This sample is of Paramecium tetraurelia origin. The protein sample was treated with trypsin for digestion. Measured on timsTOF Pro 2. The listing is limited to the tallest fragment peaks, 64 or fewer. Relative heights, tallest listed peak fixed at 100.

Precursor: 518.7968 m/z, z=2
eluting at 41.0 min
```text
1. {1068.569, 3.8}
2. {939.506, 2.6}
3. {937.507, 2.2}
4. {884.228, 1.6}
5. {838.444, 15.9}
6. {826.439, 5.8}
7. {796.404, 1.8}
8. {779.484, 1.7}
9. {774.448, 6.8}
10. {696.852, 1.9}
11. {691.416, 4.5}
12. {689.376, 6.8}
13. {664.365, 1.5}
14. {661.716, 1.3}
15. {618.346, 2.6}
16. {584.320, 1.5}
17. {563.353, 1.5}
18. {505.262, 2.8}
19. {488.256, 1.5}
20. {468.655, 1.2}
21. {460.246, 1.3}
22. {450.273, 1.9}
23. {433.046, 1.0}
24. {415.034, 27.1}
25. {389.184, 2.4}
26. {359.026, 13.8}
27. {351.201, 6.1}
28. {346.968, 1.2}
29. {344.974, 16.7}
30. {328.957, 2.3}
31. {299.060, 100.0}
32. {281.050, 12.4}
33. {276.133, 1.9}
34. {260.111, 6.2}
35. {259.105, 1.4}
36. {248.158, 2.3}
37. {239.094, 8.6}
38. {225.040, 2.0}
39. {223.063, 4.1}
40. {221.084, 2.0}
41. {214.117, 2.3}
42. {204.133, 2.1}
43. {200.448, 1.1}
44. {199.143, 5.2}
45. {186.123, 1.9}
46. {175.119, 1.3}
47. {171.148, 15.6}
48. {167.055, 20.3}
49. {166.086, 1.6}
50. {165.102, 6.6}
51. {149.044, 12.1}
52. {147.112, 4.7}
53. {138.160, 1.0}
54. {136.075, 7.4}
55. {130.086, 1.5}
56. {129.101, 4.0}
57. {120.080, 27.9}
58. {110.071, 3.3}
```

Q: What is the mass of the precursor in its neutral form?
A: It comes to 1035.579 Da, via (m/z − 1.00728) × 2.

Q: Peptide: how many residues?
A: Number of residues: 9.

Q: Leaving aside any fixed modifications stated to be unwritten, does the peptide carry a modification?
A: Yes, it is modified: oxidation on M3.

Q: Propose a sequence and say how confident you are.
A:
  VVM[Oxidation]QIVFGK: 0.99

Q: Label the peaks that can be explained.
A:
- F immonium, 120.08
- y7, 838.44
- a2, 171.15
- y7-CH4SO, 774.45
- y3, 351.20
- b2, 199.14
- y1, 147.11
- y6, 691.42
- y1-H2O, 129.10
- internal M[Oxidation]QI, 389.18
- y8, 937.51
- y2, 204.13
- y2-H2O, 186.12
- y4, 450.27
- y5, 563.35
- y1-NH3, 130.09
Likely co-fragmented peptide: FQNVELHALGEATK [z=3] - y2 248.16, b2 276.13, y5 505.26, y6 618.35, y7 689.38, y8 826.44, y10 1068.57